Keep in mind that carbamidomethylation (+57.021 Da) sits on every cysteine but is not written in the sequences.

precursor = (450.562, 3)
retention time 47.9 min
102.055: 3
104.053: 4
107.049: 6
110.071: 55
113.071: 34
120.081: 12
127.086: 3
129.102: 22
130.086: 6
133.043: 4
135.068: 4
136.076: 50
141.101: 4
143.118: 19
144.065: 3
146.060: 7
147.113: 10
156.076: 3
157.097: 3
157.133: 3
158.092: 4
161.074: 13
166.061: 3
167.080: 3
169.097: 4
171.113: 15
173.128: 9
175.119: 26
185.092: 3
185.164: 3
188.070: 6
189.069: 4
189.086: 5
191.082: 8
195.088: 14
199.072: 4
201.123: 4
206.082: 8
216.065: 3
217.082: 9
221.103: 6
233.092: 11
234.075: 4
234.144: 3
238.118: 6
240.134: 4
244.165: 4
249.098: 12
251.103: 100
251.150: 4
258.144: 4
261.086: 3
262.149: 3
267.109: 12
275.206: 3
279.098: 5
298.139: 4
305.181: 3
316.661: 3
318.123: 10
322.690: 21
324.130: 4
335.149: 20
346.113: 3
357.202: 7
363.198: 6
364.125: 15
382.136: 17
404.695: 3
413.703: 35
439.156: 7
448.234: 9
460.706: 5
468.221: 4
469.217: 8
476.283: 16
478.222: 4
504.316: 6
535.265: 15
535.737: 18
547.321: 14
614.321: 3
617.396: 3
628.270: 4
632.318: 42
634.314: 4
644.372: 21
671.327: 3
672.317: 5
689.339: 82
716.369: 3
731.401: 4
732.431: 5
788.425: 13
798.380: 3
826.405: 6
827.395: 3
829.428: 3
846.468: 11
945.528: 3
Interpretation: GMDTVNDITQKK [90%]
Modifications: none | Theoretical neutral mass: 1348.6657 Da | Backbone bonds with an ion: 8 of 11 | Order not fixed by the main ion series: G1-M2, D3-T4, T9-Q10
Identified fragments: immonium M 104.053, y1-H2O 129.102, y1-NH3 130.086, y1 147.113, a2 161.074, b2 189.069, y2 275.206, y4 504.316, y5 617.396, y6 732.431, y7-NH3 829.428, y7 846.468, y8 945.528

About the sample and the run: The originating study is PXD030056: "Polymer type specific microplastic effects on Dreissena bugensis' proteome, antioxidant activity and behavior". The sample comes from Dreissena rostriformis bugensis. Recorded for this sample: material: digestive gland. The enzyme used for digestion was trypsin. Instrument for these spectra: Q Exactive HF-X.